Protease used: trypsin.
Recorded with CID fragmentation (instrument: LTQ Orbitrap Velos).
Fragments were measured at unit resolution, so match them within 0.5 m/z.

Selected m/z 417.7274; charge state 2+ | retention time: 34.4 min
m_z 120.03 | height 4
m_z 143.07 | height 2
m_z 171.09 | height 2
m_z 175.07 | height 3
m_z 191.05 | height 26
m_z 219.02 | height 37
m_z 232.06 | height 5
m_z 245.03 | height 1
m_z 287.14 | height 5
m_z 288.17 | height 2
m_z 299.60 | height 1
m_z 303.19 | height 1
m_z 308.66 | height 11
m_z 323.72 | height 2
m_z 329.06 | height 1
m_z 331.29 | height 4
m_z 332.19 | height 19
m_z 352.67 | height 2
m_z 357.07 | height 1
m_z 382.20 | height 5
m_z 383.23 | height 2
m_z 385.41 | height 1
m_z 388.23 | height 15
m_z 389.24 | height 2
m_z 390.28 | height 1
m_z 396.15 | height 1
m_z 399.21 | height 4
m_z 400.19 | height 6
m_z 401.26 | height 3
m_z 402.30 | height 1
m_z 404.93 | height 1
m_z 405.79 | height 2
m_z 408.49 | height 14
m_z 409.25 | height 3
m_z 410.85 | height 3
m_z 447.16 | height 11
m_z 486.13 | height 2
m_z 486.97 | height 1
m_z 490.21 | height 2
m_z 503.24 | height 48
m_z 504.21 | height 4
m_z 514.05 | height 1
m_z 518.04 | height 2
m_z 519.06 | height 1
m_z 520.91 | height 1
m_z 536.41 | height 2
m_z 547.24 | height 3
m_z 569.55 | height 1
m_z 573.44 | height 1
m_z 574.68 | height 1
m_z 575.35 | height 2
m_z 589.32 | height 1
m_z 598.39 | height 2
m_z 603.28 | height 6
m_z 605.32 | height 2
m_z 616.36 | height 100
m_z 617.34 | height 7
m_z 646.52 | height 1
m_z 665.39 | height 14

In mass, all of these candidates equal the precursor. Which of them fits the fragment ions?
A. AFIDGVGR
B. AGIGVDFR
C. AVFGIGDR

AFIDGVGR, choice A.

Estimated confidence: near certain
Explained peaks:
* 616.36 = y6
* 503.24 = y5
* 219.02 = b2
* 191.05 = a2
* 332.19 = b3
* 388.23 = y4
* 408.49 = parent-H2O 2+
* 308.66 = y6 2+
* 447.16 = b4
* 617.34 = y6 isotope
* 603.28 = b6
* 232.06 = y2
* 382.20 = y7 2+
* 331.29 = y3
* 120.03 = immonium F
* 504.21 = b5
* 175.07 = y1
* 389.24 = y4 isotope